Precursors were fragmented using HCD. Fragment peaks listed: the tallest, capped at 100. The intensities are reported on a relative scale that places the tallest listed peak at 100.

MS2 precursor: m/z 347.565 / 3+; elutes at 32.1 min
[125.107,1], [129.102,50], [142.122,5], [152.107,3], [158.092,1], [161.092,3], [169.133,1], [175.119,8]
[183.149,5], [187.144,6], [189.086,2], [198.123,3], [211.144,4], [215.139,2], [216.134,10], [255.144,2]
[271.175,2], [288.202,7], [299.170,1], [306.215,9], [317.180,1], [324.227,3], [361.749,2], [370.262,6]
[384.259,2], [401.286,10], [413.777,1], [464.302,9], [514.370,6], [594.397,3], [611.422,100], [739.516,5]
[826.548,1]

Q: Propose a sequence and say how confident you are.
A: LTSKPIILR
Assignment confidence: near certain

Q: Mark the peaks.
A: y1 at 175.12, y2 at 288.20, y3 at 401.29, y4 at 514.37, y5 at 611.42, y5²⁺ at 306.22, y6 at 739.52, y6²⁺ at 370.26, y7 at 826.55, y7²⁺ at 413.78, y8²⁺ at 464.30, b2 at 215.14, y1-NH3 at 158.09, y2-NH3 at 271.18, y3-NH3 at 384.26, y5-NH3 at 594.40, y6-NH3²⁺ at 361.75, a2 at 187.14, internal TS-CO at 161.09, internal PI-CO at 183.15, internal TS at 189.09, internal SK-H2O at 198.12, internal PI at 211.14, internal SK at 216.13, internal TSK-H2O at 299.17, internal TSK at 317.18, internal PII at 324.23